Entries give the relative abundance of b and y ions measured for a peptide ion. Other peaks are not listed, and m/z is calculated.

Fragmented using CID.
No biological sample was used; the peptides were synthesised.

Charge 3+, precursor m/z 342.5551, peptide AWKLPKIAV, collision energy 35
118.086 10 y1
189.123 4 y2
215.655 4 y4²⁺
250.155 10 b4²⁺
258.124 29 b2
264.181 21 y5²⁺
298.681 16 b5²⁺
320.723 10 y6²⁺
362.729 3 b6²⁺
384.771 53 y7²⁺
386.219 10 b3
419.271 10 b7²⁺
430.302 4 y4
454.789 100 b8²⁺
477.810 56 y8²⁺
499.303 9 b4
527.355 31 y5
596.355 1 b5
640.439 1 y6

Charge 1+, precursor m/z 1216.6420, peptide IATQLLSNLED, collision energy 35
414.235 2 b4
527.319 7 b5
577.246 1 y5
640.403 15 b6
690.330 9 y6
727.435 4 b7
803.415 7 y7
841.478 27 b8
931.473 3 y8
954.562 100 b9
1032.521 8 y9
1083.604 62 b10

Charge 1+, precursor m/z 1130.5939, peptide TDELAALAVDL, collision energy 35
530.246 3 b5
601.283 7 b6
672.393 7 y7
714.367 18 b7
785.404 47 b8
884.472 100 b9
914.519 1 y9
999.499 29 b10

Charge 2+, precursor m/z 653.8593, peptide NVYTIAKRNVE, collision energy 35
214.119 14 b2
247.129 2 y2
323.188 1 y5²⁺
377.182 18 b3
415.248 6 y7²⁺
465.772 10 y8²⁺
473.777 11 b8²⁺
478.230 13 b4
517.273 24 y4
530.799 15 b9²⁺
547.304 58 y9²⁺
580.333 15 b10²⁺
591.314 8 b5
596.838 16 y10²⁺
645.368 100 y5
662.351 3 b6
716.405 40 y6
829.489 25 y7
930.537 26 y8
946.547 13 b8
1060.590 1 b9
1093.600 22 y9

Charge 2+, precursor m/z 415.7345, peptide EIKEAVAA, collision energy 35
161.092 100 y2
243.134 8 b2
260.160 8 y3
286.158 2 b5²⁺
331.198 2 y4
335.692 11 b6²⁺
351.213 5 y7²⁺
371.229 90 b3
460.240 13 y5
500.271 5 b4
571.309 13 b5
588.335 19 y6
670.377 26 b6
741.414 27 b7

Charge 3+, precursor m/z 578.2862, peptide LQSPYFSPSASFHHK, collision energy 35
242.150 12 b2
329.182 4 b3
455.730 2 y8²⁺
654.312 2 y11²⁺
702.838 39 y12²⁺
746.354 100 y13²⁺
810.384 2 y14²⁺

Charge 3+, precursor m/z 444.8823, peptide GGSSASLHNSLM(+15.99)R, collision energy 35
202.082 3 b3
360.151 7 b5
387.190 7 y6²⁺
435.238 7 y3
487.248 100 y8²⁺
522.270 3 y4
522.766 100 y9²⁺
566.282 63 y10²⁺
609.798 37 y11²⁺
636.313 10 y5

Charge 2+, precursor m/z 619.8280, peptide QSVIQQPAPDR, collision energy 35
216.098 2 b2
315.166 6 b3
387.199 32 y3
406.206 4 y7²⁺
428.250 6 b4
458.236 4 y4
462.749 4 y8²⁺
512.283 2 y9²⁺
555.289 100 y5
556.309 32 b5
683.347 32 y6
684.367 21 b6
811.406 32 y7
852.457 9 b8
924.490 17 y8
1023.558 6 y9
1064.537 2 b10

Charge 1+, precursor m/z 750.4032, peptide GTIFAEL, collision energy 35
261.145 3 y2
332.182 3 y3
419.229 9 b4
479.250 15 y4
490.266 31 b5
592.334 7 y5
619.309 100 b6

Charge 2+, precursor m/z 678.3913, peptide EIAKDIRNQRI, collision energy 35
243.134 3 b2
288.203 3 y2
314.171 3 b3
343.706 14 y5²⁺
400.248 44 y6²⁺
413.743 3 b7²⁺
416.262 7 y3
442.266 8 b4
457.762 8 y7²⁺
470.764 3 b8²⁺
521.809 5 y8²⁺
530.305 14 y4
534.793 3 b9²⁺
557.293 39 b5
612.844 80 b10²⁺
613.870 100 y10²⁺
670.377 19 b6
686.406 8 y5
799.490 64 y6
826.478 3 b7
914.517 5 y7
1068.580 3 b9

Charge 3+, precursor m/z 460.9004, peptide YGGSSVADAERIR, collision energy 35
175.119 1 y1
221.092 14 b2
222.656 3 y3²⁺
278.114 3 b3
288.203 1 y2
322.696 9 y5²⁺
365.146 2 b4
380.209 2 y6²⁺
415.728 14 y7²⁺
444.304 2 y3
465.262 2 y8²⁺
508.778 31 y9²⁺
552.294 9 y10²⁺
580.805 88 y11²⁺
609.315 100 y12²⁺
644.384 1 y5

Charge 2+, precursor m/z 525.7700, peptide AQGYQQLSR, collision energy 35
175.119 3 y1
200.103 21 b2
257.124 4 b3
262.151 13 y2
375.235 11 y3
420.188 8 b4
426.222 2 y7²⁺
490.251 9 y8²⁺
503.294 22 y4
548.246 2 b5
631.352 22 y5
676.305 3 b6
789.389 9 b7
794.416 9 y6
851.437 100 y7
876.421 2 b8

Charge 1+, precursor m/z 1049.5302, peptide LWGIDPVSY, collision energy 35
300.171 3 b2
357.192 4 b3
465.234 74 y4
470.276 2 b4
580.261 31 y5
585.303 35 b5
682.356 4 b6
693.345 4 y6
750.367 26 y7
781.424 100 b7
868.456 93 b8
936.446 7 y8

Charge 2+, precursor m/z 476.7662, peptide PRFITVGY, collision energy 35
182.081 40 y1
239.103 58 y2
254.161 4 b2
338.171 14 y3
357.719 4 b6²⁺
386.229 15 b7²⁺
401.230 3 b3
428.240 2 y7²⁺
439.219 15 y4
514.314 29 b4
552.303 2 y5
615.361 51 b5
699.371 3 y6
714.430 100 b6
771.451 49 b7
855.472 2 y7